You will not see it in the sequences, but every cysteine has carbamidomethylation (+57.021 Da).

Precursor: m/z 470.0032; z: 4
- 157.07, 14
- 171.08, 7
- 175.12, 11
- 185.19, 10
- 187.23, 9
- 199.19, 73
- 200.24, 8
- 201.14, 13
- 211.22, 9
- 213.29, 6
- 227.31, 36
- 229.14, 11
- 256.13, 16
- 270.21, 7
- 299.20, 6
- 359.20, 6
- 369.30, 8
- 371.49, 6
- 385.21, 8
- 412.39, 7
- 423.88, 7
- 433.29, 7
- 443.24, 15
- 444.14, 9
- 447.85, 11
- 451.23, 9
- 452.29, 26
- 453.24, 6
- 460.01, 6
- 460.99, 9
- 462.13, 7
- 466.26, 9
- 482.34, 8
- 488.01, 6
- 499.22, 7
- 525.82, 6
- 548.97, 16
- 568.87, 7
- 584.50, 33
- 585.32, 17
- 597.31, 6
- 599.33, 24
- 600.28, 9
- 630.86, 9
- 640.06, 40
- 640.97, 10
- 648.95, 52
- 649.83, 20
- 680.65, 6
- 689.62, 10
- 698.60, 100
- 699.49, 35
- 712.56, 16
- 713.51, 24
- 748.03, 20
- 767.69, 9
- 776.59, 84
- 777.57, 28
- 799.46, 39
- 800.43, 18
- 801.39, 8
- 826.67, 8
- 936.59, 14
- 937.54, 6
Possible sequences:
* IIVGVVEACHSLGVMHR, probability 0.99
Explained intensity: 57% | Cleavages seen: 13 of 16 | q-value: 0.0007 | Observed mass: 1875.984 Da
Peak annotations: 175.12 is y1; 199.19 is a2; 227.31 is b2; 443.24 is y3; 482.34 is b5; 548.97 is y9^2; 584.50 is y10^2; 599.33 is y5; 600.28 is y5 M+1; 630.86 is b12-H2O^2; 640.06 is b12^2; 648.95 is y11^2; 698.60 is y12^2; 712.56 is y6; 748.03 is y13^2; 776.59 is y14^2; 799.46 is y7; 800.43 is y7 M+1; 936.59 is y8; 937.54 is y8 M+1

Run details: Sample organism: Arabidopsis thaliana. Sample conditions: extract: anti-GFP immunoprecipitation. The enzyme used for digestion was trypsin. Recorded on Orbitrap Fusion. MS2 resolution: low (0.5 m/z tolerance).